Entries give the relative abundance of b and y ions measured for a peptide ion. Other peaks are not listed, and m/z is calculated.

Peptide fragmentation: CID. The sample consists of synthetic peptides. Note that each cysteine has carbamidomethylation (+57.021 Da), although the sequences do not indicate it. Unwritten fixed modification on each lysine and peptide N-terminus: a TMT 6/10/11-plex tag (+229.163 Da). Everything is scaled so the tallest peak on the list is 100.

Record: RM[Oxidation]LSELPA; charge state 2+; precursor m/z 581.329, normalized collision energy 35
187.108 47 y2
300.192 8 y3
367.215 4 b4^2
386.271 12 b1
429.234 1 y4
431.736 100 b5^2
488.278 90 b6^2
516.266 21 y5
533.307 7 b2
536.805 31 b7^2
629.350 3 y6
646.391 5 b3
733.423 2 b4
862.465 20 b5
975.549 80 b6

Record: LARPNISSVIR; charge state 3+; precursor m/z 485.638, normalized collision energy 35
175.119 20 y1
285.700 14 b3^2
288.203 2 y2
334.226 4 b4^2
343.254 8 b1
387.271 5 y3
391.248 4 b5^2
394.735 2 y7^2
414.291 9 b2
443.261 5 y8^2
447.790 3 b6^2
474.303 21 y4
491.306 4 b7^2
521.312 4 y9^2
534.822 41 b8^2
556.830 16 y10^2
561.336 36 y5
570.393 26 b3
584.356 100 b9^2
640.898 76 b10^2
667.445 1 b4
674.420 8 y6
788.462 3 y7
885.515 12 y8
1068.636 3 b8
1167.705 5 b9

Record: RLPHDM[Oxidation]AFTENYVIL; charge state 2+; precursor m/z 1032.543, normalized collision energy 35
344.254 2 y3
386.271 3 b1
499.355 3 b2
607.321 2 b8^2
657.845 2 b9^2
722.366 6 b10^2
733.467 5 b4
734.842 1 y12^2
750.403 1 y6
779.388 12 b11^2
783.369 2 y13^2
839.911 2 y14^2
848.494 45 b5
851.451 3 y7
860.919 59 b12^2
910.454 100 b13^2
966.996 48 b14^2
995.529 2 b6
998.519 1 y8
1066.567 1 b7
1213.635 2 b8
1216.592 2 y10
1443.725 2 b10
1565.730 2 y13